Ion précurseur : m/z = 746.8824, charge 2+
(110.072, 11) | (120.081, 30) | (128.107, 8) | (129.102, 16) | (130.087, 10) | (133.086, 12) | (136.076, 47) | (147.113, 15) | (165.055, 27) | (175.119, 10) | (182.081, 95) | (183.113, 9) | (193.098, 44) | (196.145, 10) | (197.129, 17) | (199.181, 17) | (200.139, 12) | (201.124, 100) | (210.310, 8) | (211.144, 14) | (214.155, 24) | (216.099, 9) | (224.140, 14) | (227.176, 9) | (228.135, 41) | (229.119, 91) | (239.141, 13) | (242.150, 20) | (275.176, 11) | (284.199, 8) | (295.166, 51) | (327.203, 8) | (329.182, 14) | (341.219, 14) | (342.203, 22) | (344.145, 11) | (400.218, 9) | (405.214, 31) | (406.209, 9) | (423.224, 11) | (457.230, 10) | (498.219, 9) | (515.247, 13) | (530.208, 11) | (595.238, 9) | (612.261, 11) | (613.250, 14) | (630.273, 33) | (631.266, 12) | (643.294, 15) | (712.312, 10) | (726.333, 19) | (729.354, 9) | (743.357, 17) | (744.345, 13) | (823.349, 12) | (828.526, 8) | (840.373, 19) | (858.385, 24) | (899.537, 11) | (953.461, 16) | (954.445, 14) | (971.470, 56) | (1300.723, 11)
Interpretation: DLIDDATNLVQLY
Reliability: almost certain
Other contenders: nothing close
PTMs: none
Elemental formula: C66H105N15O24
Calculated monoisotopic mass: 1491.7457 Da
Share of listed intensity explained: 63%
Bonds covered: 10 of 12
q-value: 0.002
Source protein: Small ribosomal subunit protein mS22 (MRPS22, P82650)
Location: 292-304
Organism: Homo sapiens
Specificity: one end was not made by the enzyme
Order not fixed by the main ion series: D1-L2, D5-A6
Ions assigned: 201.124 -> a2, 182.081 -> y1, 229.119 -> b2, 971.470 -> b9, 295.166 -> y2, 136.076 -> imm. Y, 228.135 -> NL internal, 405.214 -> y3-H2O, 214.155 -> QL-CO internal, 858.385 -> b8, 342.203 -> b3, 242.150 -> QL internal, 840.373 -> b8-H2O, 726.333 -> b7-H2O, 199.181 -> LI-CO internal, 953.461 -> b9-H2O, 643.294 -> b6, 341.219 -> LVQ internal, 954.445 -> b9-NH3, 329.182 -> TNL internal, 744.345 -> b7, 200.139 -> NL-CO internal, 344.145 -> IDD internal, 423.224 -> y3, 457.230 -> b4, 216.099 -> TN internal, 400.218 -> ATNL internal, 227.176 -> LI internal, 327.203 -> NLV internal

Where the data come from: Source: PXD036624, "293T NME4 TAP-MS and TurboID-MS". Derived from Homo sapiens. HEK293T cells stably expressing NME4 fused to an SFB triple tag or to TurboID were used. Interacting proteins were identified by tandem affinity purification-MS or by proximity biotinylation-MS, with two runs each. The protein sample was treated with trypsin for digestion. MS instrument: Q Exactive HF | fragmentation: HCD.